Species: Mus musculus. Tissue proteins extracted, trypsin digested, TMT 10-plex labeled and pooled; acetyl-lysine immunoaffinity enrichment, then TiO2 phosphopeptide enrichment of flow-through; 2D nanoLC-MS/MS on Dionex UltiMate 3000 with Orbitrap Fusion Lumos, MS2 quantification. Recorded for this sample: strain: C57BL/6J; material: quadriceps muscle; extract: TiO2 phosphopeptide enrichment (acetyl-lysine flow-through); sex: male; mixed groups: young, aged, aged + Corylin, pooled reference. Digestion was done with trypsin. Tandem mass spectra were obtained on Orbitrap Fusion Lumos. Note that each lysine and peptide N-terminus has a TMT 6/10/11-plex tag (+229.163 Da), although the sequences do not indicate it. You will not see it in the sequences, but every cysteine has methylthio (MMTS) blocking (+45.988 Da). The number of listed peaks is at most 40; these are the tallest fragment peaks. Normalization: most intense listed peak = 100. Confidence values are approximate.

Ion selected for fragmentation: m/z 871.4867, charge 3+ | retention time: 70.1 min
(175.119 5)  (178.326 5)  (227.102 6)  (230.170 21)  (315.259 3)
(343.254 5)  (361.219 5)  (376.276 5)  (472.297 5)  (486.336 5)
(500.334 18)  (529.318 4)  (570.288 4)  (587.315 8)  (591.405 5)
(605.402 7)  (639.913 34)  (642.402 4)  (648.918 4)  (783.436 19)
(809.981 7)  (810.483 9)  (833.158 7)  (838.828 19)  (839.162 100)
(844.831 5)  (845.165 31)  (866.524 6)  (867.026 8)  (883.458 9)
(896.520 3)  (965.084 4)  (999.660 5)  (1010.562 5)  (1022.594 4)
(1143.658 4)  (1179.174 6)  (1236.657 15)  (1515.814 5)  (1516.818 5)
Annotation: 175.119 [y1 +R] | 361.219 [y3 +VS] | 587.315 [y5 +PE] | 783.436 [y7 +PV] | 896.520 [y8 +L] | 1010.562 [y9 +N] | 1236.657 [y11 +PE] | 343.254 [b1 +L] | 472.297 [b2 +E] | 529.318 [b3 +G] | 642.402 [b4 +L] | 999.660 [b5 +K] | 500.334 [b5^2+] | 605.402 [b7^2+ +PL] | 570.288 [y5-17] | 1515.814 [y14-98] | 639.913 [b8-98^2+] | 809.981 [b11-98^2+] | 866.524 [b12-98^2+] | 315.259 [a1] | 838.828 [p-98^3+] | 227.102 [int PE] | 230.170 [cleaved tag] | 810.483 [b11-98^2+ isotope] | 867.026 [b12-98^2+ isotope] | 1516.818 [y14-98 isotope]
Proposed peptides:
  LEGLKPLS[Phospho]PENLPVPEVSR | 99%
Molecular formula: C109[13C]8H197N26[15N]2O36P | Calculated monoisotopic mass: 2611.4392 Da | Intensity explained: 55% | Source protein: Coiled-coil domain-containing protein 86 (Ccdc86, Q9JJ89) | Residues: 11-29 | Species: Mus musculus | Neutral mass: 2611.438 Da | Order taken from the database: P6-L7, P9-E10, P13-V14, P15-E16, V17-S18